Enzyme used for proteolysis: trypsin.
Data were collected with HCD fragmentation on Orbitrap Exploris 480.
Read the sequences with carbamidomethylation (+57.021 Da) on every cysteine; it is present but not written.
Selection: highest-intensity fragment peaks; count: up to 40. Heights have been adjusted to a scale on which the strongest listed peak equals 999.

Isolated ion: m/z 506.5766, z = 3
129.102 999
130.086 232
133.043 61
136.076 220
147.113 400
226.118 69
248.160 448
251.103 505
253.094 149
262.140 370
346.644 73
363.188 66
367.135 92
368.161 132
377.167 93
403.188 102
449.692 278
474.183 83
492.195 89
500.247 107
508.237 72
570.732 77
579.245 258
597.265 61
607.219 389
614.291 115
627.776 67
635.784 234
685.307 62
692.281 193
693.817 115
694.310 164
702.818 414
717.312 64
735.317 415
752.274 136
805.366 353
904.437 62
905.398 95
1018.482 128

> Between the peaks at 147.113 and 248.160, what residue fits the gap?
Measured gap 101.047 versus residue mass 101.048: a match to threonine (T).

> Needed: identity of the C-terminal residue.
K, that is, lysine.

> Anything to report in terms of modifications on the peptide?
No.

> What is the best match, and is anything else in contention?
* LPRYCDVNHDTK	99%

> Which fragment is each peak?
129.102 = y1-H2O; 248.160 = y2; 702.818 = y11^2+; 147.113 = y1; 805.366 = b6; 635.784 = b10^2+; 130.086 = y1-NH3; 136.076 = Imm-Y; 692.281 = int PRYCD; 694.310 = y11-NH3^2+; 253.094 = int HD; 1018.482 = b8; 614.291 = y5; 693.817 = y11-H2O^2+; 500.247 = y4; 403.188 = b6^2+; 367.135 = int NHD; 363.188 = y3; 904.437 = b7; 133.043 = Imm-C(cam); 597.265 = y5-NH3

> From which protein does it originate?
SPARC-related modular calcium-binding protein 1 isoform X1 (LOC113493992, A0A7E5VHS4), residues 519 to 530.

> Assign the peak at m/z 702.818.
Assignment for m/z 702.818: y11^2+, i.e. the last 11 residues (PRYCDVNHDTK), charge 2+.